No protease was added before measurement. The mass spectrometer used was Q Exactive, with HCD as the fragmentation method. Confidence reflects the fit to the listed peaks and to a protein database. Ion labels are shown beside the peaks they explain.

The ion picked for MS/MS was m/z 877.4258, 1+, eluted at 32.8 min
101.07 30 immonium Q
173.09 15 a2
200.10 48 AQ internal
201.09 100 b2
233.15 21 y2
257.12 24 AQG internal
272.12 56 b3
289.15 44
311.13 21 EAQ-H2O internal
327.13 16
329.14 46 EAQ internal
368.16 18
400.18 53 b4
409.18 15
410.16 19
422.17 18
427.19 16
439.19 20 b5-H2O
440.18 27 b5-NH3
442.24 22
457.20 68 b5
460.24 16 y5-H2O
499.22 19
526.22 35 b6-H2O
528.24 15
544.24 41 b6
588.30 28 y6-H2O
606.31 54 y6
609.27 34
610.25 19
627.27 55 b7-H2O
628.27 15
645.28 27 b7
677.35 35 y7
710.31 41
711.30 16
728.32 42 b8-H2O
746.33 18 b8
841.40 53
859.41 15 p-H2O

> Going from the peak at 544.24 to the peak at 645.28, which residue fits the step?
It works out to 101.04, which fits threonine (T) (residue mass 101.05).

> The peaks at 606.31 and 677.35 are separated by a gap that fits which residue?
Gap 71.04: alanine (A), residue mass 71.04.

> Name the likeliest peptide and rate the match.
- AEAQGSTTL (very high, 99%)

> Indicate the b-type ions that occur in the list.
b2, b3, b4, b5, b6, b7 and b8.